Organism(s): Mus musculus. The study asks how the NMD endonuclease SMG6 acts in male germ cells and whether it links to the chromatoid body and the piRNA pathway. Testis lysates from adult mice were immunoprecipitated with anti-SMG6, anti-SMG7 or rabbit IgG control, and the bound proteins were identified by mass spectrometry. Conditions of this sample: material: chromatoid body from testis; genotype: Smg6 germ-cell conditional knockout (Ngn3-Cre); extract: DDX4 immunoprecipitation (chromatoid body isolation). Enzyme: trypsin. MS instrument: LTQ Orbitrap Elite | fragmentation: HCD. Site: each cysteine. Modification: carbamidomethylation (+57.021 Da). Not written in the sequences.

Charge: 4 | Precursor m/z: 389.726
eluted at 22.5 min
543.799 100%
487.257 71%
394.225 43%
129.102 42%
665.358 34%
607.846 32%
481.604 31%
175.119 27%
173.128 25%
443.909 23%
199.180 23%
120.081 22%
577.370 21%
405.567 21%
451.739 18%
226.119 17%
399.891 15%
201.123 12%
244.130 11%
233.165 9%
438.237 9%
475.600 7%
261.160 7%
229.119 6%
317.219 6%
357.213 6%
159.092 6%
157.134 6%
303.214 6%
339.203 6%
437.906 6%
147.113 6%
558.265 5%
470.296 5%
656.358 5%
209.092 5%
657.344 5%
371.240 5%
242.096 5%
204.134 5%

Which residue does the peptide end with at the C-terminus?
R, arginine.

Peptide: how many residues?
The peptide is 13 residues long.

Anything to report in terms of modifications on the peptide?
Modifications to report: none.

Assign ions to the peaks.
175.119: y1
199.180: a2
201.123: LD-CO internal
229.119: LD internal
244.130: DK internal
357.213: LDK internal
394.225: y6 2+
405.567: y10 3+
443.909: y11 3+
451.739: y7 2+
470.296: b4
481.604: y12 3+
487.257: y8 2+
543.799: y9 2+
558.265: y4-NH3
607.846: y10 2+
665.358: y11 2+

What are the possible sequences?
LLDKLADLVERDR 99%

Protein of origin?
Retinal dehydrogenase 2 (Aldh1a2, Q62148), residues 105 to 117.